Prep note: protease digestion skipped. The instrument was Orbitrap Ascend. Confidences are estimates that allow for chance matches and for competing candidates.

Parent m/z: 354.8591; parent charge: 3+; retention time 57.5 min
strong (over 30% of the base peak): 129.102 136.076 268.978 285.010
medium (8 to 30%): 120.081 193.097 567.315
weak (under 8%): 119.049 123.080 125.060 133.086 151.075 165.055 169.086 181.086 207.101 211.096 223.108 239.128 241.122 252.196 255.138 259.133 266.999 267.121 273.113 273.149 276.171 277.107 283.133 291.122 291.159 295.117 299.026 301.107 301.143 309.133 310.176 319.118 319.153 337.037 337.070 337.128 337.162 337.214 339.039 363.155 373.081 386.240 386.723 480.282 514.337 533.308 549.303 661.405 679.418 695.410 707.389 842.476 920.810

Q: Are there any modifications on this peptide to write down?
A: No modifications to list.

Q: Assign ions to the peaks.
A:
imm Y 136.076
a(2) 193.097
y(5) 567.315
imm F 120.081
y(7) 842.476
y(2) 310.176
y(6) 695.410
int(KSGL) 386.240
y(5)-H2O 549.303
y(4) 480.282

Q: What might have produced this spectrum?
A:
1) GYFKSGLKY [99%]

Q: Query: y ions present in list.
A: y2, y4, y5, y6 and y7.

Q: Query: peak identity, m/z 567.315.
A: m/z 567.315 = y(5); the last 5 residues (SGLKY), charge 1+.

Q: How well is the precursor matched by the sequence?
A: The error is +0.8 ppm relative to the theoretical m/z of 354.8588.